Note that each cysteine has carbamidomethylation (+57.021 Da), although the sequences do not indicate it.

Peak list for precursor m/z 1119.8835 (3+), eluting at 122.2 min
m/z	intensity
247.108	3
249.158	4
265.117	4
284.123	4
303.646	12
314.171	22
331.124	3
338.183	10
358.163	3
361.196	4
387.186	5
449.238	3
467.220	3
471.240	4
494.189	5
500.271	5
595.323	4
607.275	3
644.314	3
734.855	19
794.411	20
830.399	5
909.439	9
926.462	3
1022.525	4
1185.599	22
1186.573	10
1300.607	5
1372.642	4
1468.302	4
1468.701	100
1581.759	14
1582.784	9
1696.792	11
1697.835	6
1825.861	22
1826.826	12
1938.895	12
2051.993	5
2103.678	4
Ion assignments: internal YT-18 at 247.108, internal YT at 265.117, internal PAD at 284.123, b3 at 314.171, internal TND at 331.124, y2 at 338.183, internal IED at 358.163, internal DLGT at 387.186, y3 at 467.220, internal LIED at 471.240, internal YTND at 494.189, y4 at 595.323, y12^2 at 734.855, y6 at 794.411, y7 at 909.439, y8 at 1022.525, y9 at 1185.599, y10 at 1300.607, y12 at 1468.701, y13 at 1581.759, y14 at 1696.792, y15 at 1825.861, y17 at 2051.993
Match: AEIYTNDLGTDILIEDIPADYLDQAKEYR
Reliability: 99%
Other candidates: nothing close
PTMs: none
Calculated monoisotopic mass: 3356.6300 Da
Precursor mass error: -0.4 ppm
Intensity explained: 75%
Backbone bonds with an ion: 14 of 28
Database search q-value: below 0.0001
Source protein: Elongation factor G (fusA, Q8DVV4)
Location: 183-211
Measured neutral mass: 3356.629 Da
Order not fixed by the main ion series: A1-I3, Y4-I12, P18-A19, Q24-A25, Y28-R29

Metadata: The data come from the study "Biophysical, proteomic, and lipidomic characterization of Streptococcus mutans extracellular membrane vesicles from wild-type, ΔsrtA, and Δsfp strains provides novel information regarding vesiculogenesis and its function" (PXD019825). The origin of the sample is Streptococcus mutans serotype C. Conditions of this sample: material: cytoplasmic membrane; medium: Terleckyj defined medium; genotype: srtA deletion. Digestion: trypsin. The peptides were measured on Q Exactive HF.